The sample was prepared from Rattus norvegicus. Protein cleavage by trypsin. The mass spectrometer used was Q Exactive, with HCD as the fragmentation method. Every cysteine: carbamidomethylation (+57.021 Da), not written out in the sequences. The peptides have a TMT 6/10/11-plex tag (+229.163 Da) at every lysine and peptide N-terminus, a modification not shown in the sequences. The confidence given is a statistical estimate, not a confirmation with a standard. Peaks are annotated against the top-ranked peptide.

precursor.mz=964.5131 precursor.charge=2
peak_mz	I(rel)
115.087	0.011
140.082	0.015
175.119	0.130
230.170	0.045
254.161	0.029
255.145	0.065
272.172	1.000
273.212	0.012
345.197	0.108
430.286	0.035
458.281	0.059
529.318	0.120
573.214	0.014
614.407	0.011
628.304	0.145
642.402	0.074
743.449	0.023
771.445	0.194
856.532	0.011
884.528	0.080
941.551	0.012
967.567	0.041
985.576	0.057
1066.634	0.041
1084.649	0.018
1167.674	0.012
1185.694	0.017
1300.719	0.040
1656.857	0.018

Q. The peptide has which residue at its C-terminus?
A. Arginine, R.

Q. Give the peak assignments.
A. 175.119 -> y1, 272.172 -> y2, 628.304 -> y6, 345.197 -> b1, 458.281 -> b2, 529.318 -> b3, 642.402 -> b4, 771.445 -> b5, 884.528 -> b6, 985.576 -> b7, 1084.649 -> b8, 1185.694 -> b9, 1300.719 -> b10, 1656.857 -> b14, 254.161 -> y2-H2O, 255.145 -> y2-NH3, 967.567 -> b7-H2O, 1066.634 -> b8-H2O, 1167.674 -> b9-H2O, 430.286 -> a2, 614.407 -> a4, 743.449 -> a5, 856.532 -> a6, 230.170 -> whole tag

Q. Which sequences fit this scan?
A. DIALEITVTN[+0.9840]GPSDPR
Match probability: 99%

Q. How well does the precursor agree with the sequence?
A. Taking 964.5123 as the calculated m/z, the error equals +0.8 ppm.